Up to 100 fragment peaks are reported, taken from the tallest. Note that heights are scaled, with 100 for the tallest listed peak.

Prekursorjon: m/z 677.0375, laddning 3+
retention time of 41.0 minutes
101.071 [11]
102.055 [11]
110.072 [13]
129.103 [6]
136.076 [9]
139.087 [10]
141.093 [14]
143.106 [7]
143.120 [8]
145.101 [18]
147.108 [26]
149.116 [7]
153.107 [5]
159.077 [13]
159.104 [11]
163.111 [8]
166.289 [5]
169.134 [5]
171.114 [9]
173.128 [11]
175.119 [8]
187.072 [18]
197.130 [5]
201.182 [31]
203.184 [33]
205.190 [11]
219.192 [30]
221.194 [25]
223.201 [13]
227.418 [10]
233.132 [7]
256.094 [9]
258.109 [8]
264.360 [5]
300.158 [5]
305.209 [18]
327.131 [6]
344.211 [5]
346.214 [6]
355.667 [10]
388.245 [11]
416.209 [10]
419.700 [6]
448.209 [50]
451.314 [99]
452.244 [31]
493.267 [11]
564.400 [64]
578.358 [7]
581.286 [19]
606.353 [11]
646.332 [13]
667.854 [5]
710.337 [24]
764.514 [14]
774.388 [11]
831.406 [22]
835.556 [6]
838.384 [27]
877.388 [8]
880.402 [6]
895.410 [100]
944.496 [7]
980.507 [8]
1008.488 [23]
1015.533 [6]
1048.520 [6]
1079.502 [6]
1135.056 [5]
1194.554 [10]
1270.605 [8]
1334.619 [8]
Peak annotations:
451.314: y1 +K[+304.2054]
564.400: y2 +L
764.514: y4 +SL
835.556: y5 +A
452.244: b1 +[+304.2054]-M[+15.9949]
581.286: b2 +E
710.337: b3 +E
838.384: b4 +Q
895.410: b5 +G
1008.488: b6 +L
1194.554: b8 +AD
646.332: b3-CH4SO
774.388: b4-CH4SO
831.406: b5-CH4SO
877.388: b5-H2O
944.496: b6-CH4SO
1015.533: b7-CH4SO
1334.619: b10-H2O
258.109: internal-ADA
101.071: Q immonium
102.055: E immonium
305.209: intact tag
Candidate sequences:
1. [+304.2054]-M[+15.9949]EEQGLADASLLK[+304.2054], probability 99%
PTMs: an iTRAQ 8-plex tag on the N-terminus, oxidation on M1 and an iTRAQ 8-plex tag on K13; Mass error: -5.7 ppm; Explained intensity: 49%; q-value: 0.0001; Residues whose order the peaks leave open: A7-D8, S10-L11

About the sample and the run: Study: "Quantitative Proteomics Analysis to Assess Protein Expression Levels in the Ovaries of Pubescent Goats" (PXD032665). Species sampled: Capra hircus. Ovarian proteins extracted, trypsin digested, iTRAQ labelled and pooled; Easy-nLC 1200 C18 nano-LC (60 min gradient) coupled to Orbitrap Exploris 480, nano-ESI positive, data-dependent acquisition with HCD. The sample: strain: Anhui white goat; material: ovary; itraq mix: prepubertal and pubertal ovaries. For digestion, trypsin was used.